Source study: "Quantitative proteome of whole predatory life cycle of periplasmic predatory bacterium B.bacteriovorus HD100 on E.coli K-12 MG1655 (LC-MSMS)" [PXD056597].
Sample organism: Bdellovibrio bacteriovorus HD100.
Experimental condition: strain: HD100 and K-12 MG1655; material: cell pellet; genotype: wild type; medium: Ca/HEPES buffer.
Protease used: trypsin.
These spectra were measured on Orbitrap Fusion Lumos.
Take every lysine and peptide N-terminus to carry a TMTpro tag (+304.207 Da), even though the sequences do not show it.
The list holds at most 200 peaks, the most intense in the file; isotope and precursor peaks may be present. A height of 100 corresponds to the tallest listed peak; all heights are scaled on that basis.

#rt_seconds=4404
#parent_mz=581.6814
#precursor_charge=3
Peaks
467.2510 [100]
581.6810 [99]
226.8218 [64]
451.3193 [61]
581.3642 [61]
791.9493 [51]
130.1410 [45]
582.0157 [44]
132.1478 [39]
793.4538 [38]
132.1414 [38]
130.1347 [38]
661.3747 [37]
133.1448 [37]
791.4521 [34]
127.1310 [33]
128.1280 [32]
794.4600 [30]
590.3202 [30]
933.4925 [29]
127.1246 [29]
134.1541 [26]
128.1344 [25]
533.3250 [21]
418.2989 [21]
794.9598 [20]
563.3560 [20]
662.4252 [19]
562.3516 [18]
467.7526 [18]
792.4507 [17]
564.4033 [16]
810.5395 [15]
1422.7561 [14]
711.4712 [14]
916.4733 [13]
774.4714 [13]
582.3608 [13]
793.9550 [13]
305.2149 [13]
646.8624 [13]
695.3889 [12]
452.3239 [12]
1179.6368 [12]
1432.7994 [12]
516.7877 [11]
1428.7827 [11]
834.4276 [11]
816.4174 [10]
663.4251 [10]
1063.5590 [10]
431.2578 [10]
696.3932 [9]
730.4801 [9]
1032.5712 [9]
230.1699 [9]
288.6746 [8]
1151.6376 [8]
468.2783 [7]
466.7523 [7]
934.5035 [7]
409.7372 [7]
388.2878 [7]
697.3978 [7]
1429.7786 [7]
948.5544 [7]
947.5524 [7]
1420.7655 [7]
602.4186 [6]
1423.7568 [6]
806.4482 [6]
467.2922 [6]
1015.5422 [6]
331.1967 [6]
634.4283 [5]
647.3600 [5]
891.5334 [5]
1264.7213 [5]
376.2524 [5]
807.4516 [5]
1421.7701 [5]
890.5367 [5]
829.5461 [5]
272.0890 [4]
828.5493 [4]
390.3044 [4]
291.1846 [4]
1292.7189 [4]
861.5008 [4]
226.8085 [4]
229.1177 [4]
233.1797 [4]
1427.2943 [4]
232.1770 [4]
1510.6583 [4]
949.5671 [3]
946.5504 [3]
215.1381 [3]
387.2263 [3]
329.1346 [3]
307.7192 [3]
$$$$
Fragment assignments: 451.3193 [y(1)] | 564.4033 [y(2)] | 711.4712 [y(3)] | 810.5395 [y(4)] | 288.6746 [b(2) 2+] | 409.7372 [b(4) 2+] | 933.4925 [b(5)] | 467.2510 [b(5) 2+] | 1032.5712 [b(6)] | 516.7877 [b(6) 2+] | 1179.6368 [b(7)] | 590.3202 [b(7) 2+] | 1292.7189 [b(8)] | 646.8624 [b(8) 2+] | 916.4733 [b(5)-NH3] | 1015.5422 [b(6)-NH3] | 1151.6376 [a(7)] | 1264.7213 [a(8)] | 581.6810 [prec 3+] | 305.2149 [intact tag] | 127.1246 [reporter ion] | 127.1310 [reporter ion] | 128.1280 [reporter ion] | 128.1344 [reporter ion] | 130.1347 [reporter ion] | 130.1410 [reporter ion] | 132.1414 [reporter ion] | 132.1478 [reporter ion] | 133.1448 [reporter ion] | 134.1541 [reporter ion] | 452.3239 [y(1) iso1] | 467.7526 [b(5) 2+ iso1] | 582.0157 [prec 3+ iso1] | 647.3600 [b(8) 2+ iso1] | 934.5035 [b(5) iso1]
Possible sequences: {"RDLEDVFLK": "99%"}
Modified residues: only the fixed ones | Error: +0.0 ppm | Intensity explained: 53% | Bonds covered: 6 of 8 | Source protein: ATP-binding protein of ABC transporter (gldA, Q6MP43) | Location: 294-302 | Organism: Bdellovibrio bacteriovorus | Neutral mass: 1742.022 Da | Order not shown by the fragments: R1-D2, L3-E4